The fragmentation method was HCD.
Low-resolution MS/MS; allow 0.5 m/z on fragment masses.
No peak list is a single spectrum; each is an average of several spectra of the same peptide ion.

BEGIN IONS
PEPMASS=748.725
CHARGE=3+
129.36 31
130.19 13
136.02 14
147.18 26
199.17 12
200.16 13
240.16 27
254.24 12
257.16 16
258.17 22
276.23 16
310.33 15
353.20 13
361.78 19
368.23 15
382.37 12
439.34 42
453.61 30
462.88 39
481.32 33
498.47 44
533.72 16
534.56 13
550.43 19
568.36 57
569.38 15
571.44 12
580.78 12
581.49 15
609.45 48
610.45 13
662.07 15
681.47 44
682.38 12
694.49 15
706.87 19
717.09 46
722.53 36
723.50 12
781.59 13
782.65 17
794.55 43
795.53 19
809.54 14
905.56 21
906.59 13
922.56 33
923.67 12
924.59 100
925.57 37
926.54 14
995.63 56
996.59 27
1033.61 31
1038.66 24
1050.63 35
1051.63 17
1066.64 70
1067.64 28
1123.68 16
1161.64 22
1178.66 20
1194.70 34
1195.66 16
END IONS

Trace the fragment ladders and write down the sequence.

Precursor: m/z 748.725; charge: 3+; neutral mass: 2243.153 Da.

Take water plus a proton (19.018) as the start and read the y series from the C-terminus:
y1 147.18: +128.16 = K/Q
y2 276.23: +129.05 = E
y3 439.34: +163.11 = Y
y4 568.36: +129.02 = E
y5 681.47: +113.11 = L/I
y6 794.55: +113.08 = L/I
y7 922.56: +128.01 = K/Q
y8 1050.63: +128.07 = K/Q
y9 1178.66: +128.03 = K/Q
MH+ minus the last y ion: 1065.50 = an unread stretch

Series: b; read from: N-terminus; start: a proton (1.007):
b2 254.24: +253.23 = a gap (could be P + R, in either order)
b3 382.37: +128.13 = K/Q
b4 481.32: +98.95 = V
b5 609.45: +128.13 = K/Q
b6 722.53: +113.08 = L/I
b7 809.54: +87.01 = S
b8 924.59: +115.05 = D
b9 995.63: +71.04 = A
b10 1066.64: +71.01 = A
b11 1194.70: +128.06 = K/Q

Result: {253.23}(K/Q)V(K/Q)LSDAA(K/Q)(K/Q)(K/Q)LLEYE(K/Q), incomplete where a mass is shown. L = Leu or Ile.

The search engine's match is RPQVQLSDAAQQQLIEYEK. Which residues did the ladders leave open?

RP weighs 253.154, for the gap of 253.23.
Calculated mass 2243.155 Da; observed 2243.153 Da.

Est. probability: 99%
Matched peaks: 924.59 b8; 1066.64 b10; 568.36 y4; 995.63 b9; 609.45 b5; 717.09 b13-H2O++; 681.47 y5; 498.47 b9++; 794.55 y6; 439.34 y3; 462.88 b8++; 925.57 b8 iso1; 722.53 b6; 1050.63 y8; 1194.70 b11; 481.32 b4; 922.56 y7; 1033.61 y8-NH3; 1067.64 b10 iso1; 996.59 b9 iso1; 147.18 y1; 1161.64 y9-NH3; 905.56 y7-NH3; 1178.66 y9; 795.53 y6 iso1; 361.78 b6++; 550.43 y4-H2O; 782.65 b14++; 1051.63 y8 iso1; 276.23 y2; 1195.66 b11 iso1; 662.07 b12++; 694.49 a6; 569.38 y4 iso1; 809.54 b7; 136.02 imm(Y); 610.45 b5 iso1; 781.59 a7; 254.24 b2; 682.38 y5 iso1; 723.50 b6 iso1; 382.37 b3; 923.67 y7 iso1